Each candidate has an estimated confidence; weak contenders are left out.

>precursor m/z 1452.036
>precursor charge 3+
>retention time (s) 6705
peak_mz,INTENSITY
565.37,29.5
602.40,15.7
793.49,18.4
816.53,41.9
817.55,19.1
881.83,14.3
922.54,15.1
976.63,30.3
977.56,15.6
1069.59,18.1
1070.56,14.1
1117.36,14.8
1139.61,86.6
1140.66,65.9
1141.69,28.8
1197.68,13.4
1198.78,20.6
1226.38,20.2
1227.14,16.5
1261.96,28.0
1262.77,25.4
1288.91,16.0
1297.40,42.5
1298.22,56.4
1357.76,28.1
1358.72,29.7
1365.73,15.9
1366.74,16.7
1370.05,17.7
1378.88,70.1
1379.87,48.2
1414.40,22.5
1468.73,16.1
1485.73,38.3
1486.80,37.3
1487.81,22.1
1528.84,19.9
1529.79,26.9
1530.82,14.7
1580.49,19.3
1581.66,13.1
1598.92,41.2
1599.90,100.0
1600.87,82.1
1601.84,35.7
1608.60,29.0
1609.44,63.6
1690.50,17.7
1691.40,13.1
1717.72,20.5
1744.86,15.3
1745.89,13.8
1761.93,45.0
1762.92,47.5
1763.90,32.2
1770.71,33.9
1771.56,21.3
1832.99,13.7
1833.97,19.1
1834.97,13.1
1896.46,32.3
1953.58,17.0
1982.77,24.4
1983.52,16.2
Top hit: [TMTpro]-SPLTIC[Carbamidomethyl]YPEYAGSNTYEEAAAYIQC[Carbamidomethyl]QFEDLNK[TMTpro]
Match probability: 99%
Alternatives: none found
Mods: a TMTpro tag on the N-terminus, carbamidomethylation on C6, carbamidomethylation on C25 and a TMTpro tag on K32
Backbone bonds with an ion: 19 of 31
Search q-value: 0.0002
Source protein: Guanine nucleotide-binding protein G(i) subunit alpha-1 (GNAI1, P63096)
Taxon: Homo sapiens
Observed mass: 4353.086 Da
Fragment assignments: y2 (565.37), b3 (602.40), y4 (793.49), b5 (816.53), b5 13C (817.55), y5 (922.54), b6 (976.63), b6 13C (977.56), y6 (1069.59), y6 13C (1070.56), y16++ or b17-H2O++ (1117.36), b7 (1139.61), b7 13C (1140.66), y7 (1197.68), y17++ (1198.78), b19++ (1226.38), b20++ (1261.96), b21++ (1297.40), y8 (1357.76), y8 13C (1358.72), b9 (1365.73), b9 13C (1366.74), b22++ (1378.88), y9-NH3 (1468.73), y9 (1485.73), y9 13C (1486.80), b10 (1528.84), y10 (1598.92), b11 (1599.90), b11 13C (1600.87), y25++ (1608.60), y11-NH3 (1744.86), y11-NH3 13C (1745.89), y11 (1761.93), y11 13C (1762.92), y12 (1832.99), y12 13C (1833.97)

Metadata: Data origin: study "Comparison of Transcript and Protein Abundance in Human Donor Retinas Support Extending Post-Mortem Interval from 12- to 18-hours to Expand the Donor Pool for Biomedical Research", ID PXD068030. Organism(s): Homo sapiens. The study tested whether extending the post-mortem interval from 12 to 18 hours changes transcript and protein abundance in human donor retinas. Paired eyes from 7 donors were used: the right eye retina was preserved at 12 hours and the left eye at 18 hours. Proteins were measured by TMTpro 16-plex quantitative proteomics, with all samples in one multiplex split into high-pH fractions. Sample details: material: retina (macular punch inferior to fovea); mixed in multiplex: post-mortem interval 12 h and 18 h, 7 donors; fraction: high pH fraction 29% acetonitrile. The digesting enzyme was trypsin. Instrument: Orbitrap Eclipse (fragmentation by CID). Low-resolution MS/MS; allow 0.5 m/z on fragment masses.